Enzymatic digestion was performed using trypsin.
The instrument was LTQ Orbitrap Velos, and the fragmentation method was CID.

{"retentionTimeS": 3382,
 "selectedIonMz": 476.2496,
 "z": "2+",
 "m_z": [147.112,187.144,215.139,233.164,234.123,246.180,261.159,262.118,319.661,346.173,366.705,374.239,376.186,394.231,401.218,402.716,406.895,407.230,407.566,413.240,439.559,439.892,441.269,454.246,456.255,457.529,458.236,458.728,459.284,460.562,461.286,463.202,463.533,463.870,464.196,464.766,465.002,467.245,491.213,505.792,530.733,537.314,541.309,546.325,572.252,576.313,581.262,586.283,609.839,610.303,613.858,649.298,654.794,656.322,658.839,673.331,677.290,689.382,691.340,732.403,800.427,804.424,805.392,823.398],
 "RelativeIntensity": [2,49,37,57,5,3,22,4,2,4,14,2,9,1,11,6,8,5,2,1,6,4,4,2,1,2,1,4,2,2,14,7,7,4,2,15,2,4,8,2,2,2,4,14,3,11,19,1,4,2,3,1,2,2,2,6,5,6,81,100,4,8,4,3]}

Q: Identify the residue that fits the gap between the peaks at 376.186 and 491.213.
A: A difference of 115.027 is observed; it matches aspartate (D), residue mass 115.027.

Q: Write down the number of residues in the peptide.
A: The peptide is 7 residues long.

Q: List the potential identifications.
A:
1. FLDDWKK | 99%

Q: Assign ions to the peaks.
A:
147.112 y1
233.164 a2
261.159 b2
346.173 y5^2+
376.186 b3
402.716 y6^2+
461.286 y3
467.245 parent-H2O^2+
491.213 b4
576.313 y4
649.298 a5
673.331 y5-H2O
677.290 b5
691.340 y5
804.424 y6
805.392 b6

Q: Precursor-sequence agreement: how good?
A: The mass error is -1.6 ppm, as the calculated m/z is 476.2504.

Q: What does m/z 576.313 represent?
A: m/z 576.313 is due to y4, that is, the last 4 residues (DWKK), charge 1+.